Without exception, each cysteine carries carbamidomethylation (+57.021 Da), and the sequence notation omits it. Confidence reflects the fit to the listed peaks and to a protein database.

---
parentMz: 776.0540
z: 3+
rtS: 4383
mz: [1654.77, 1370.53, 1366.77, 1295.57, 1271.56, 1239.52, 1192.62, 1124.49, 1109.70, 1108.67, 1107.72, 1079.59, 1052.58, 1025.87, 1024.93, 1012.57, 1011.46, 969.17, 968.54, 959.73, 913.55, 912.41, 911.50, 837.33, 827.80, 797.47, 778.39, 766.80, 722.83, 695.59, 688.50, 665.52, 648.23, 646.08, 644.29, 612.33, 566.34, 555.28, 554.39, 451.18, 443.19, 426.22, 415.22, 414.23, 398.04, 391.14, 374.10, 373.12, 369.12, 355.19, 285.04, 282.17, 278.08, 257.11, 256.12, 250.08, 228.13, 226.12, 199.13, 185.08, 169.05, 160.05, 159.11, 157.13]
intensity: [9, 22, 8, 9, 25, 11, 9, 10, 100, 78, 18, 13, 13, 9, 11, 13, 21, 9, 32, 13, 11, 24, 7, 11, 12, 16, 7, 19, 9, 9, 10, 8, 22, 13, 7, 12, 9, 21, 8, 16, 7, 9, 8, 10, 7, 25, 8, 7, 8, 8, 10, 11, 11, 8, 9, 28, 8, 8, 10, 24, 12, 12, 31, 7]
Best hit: NYLPAINGIVFLVDCADHER[+10.0083], probability 0.99
Modified residues: a heavy SILAC label on R20
Molecular formula: C97[13C]6H158N24[15N]4O31S
Calculated monoisotopic mass: 2325.1451 Da
Mass error: -2.1 ppm
Share of listed intensity explained: 36%
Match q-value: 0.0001
Protein match: Small COPII coat GTPase SAR1B (SAR1B, Q9Y6B6)
Protein positions: 88-107
Species: Homo sapiens
Observed mass: 2325.140 Da
Residues the ladder does not order: N1-Y2, P4-I6, N7-I9, D14-A16, H18-E19
Assigned peaks:
- 185.08: y1
- 226.12: y3(2+)
- 250.08: a2
- 278.08: b2
- 373.12: b3-H2O
- 374.10: b3-NH3
- 391.14: b3
- 451.18: y3
- 566.34: y4
- 644.29: a6
- 646.08: y17(3+)
- 827.80: y14(2+)
- 912.41: y7
- 913.55: y7 13C
- 968.54: y17(2+)
- 1011.46: y8
- 1012.57: y8 13C
- 1024.93: y18(2+)
- 1124.49: y9
- 1271.56: y10
- 1370.53: y11
- 1654.77: y14

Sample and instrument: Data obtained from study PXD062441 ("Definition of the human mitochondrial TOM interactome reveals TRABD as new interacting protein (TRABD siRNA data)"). Sample origin: Homo sapiens. Recorded for this sample: strain: HEK293 Flp-In T-REx; material: whole cell lysate; medium: SILAC DMEM high glucose with 10% dialyzed FBS; time: 72 h after siRNA transfection; silac mix: TRABD siRNA versus non-targeting siRNA. The peptides come from proteins digested with trypsin. Acquisition: HCD on Orbitrap Ascend. Low-resolution MS/MS; allow 0.5 m/z on fragment masses.